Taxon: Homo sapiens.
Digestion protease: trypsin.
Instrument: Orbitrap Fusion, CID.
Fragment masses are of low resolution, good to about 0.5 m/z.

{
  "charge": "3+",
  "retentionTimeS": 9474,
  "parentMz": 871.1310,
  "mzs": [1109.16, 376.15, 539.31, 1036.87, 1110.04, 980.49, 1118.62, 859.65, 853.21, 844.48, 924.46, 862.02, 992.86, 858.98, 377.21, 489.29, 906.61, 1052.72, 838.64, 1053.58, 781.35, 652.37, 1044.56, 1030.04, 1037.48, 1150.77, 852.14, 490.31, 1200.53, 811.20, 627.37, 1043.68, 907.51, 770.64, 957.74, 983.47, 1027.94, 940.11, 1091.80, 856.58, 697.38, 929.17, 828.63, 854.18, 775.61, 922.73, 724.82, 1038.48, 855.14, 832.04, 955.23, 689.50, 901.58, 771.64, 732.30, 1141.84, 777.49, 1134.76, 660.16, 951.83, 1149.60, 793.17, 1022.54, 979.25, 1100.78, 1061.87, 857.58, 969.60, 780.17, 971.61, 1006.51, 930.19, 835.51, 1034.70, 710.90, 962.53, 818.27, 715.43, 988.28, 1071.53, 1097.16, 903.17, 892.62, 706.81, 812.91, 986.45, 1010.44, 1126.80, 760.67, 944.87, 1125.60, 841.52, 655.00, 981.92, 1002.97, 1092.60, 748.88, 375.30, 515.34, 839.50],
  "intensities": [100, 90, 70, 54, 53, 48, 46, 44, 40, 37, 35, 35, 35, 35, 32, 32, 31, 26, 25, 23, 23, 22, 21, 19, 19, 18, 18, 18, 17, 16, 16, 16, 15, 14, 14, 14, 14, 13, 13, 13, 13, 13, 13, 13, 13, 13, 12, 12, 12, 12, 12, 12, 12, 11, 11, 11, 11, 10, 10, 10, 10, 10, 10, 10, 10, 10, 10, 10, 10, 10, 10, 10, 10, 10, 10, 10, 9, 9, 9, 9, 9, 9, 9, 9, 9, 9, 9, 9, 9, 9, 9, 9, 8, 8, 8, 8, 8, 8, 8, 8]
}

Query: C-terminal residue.
K, that is, lysine.

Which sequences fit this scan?
1) VLVVDTPSIFESQADTQELYK[TMT6plex], almost certain, 99%

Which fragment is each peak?
376.15 -> y1; 539.31 -> y2; 1036.87 -> b19++; 980.49 -> b18++; 1118.62 -> b20++; 844.48 -> y12++; 924.46 -> b9; 992.86 -> y15++; 377.21 -> y1 isotope; 781.35 -> y4; 652.37 -> y3; 1150.77 -> y18++; 1200.53 -> b11 or y19++; 627.37 -> b6; 1043.68 -> y16++; 1071.53 -> b10; 1010.44 -> y6; 1125.60 -> y7

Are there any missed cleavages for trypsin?
None.

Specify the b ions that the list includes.
b6, b9, b10, b18, b19 and b20.

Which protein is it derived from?
GTPase IMAP family member 5 (GIMAP5, Q96F15), residues 78 to 98.

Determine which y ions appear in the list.
y1, y2, y3, y4, y6, y7, y12, y15, y16 and y18.